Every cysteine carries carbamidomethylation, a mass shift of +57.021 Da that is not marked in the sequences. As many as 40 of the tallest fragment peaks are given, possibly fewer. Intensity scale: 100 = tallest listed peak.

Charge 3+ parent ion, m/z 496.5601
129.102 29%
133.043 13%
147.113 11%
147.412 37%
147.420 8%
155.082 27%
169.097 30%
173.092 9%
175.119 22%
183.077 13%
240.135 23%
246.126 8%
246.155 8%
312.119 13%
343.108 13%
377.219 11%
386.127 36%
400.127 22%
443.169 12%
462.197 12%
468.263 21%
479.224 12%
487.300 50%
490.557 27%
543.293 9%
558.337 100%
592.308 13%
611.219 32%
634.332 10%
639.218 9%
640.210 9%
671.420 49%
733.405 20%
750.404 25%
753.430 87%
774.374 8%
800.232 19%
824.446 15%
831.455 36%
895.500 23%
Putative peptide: QACCHCIAQLAR
Match confidence: almost certain, 99%
Not ruled out: none found
Mods: only the fixed ones
Precursor error: -0.5 ppm
Share of listed intensity explained: 41%
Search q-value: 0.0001
Neutral mass: 1486.658 Da
Order not fixed by the main ion series: Q1-H5, Q9-L10
Explained peaks:
175.119: y1
246.155: y2
487.300: y4
558.337: y5
671.420: y6
831.455: y7
183.077: b2-NH3
343.108: b3-NH3
639.218: b5-H2O
800.232: b6-NH3
400.127: b6-H2O²⁺
490.557: p-H2O³⁺
133.043: C(cam) immonium

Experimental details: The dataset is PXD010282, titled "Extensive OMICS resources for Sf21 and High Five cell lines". Species in the dataset: Spodoptera frugiperda and Trichoplusia ni. Sample details: strain: High Five; material: cells; extract: tryptic peptides, high pH reversed-phase prefractionated; method: MaxQuant Andromeda peak list, HCD FTMS. Protein digestion was performed with trypsin. Fragment m/z values are singly charged equivalents where a charge could be assigned, and as recorded otherwise.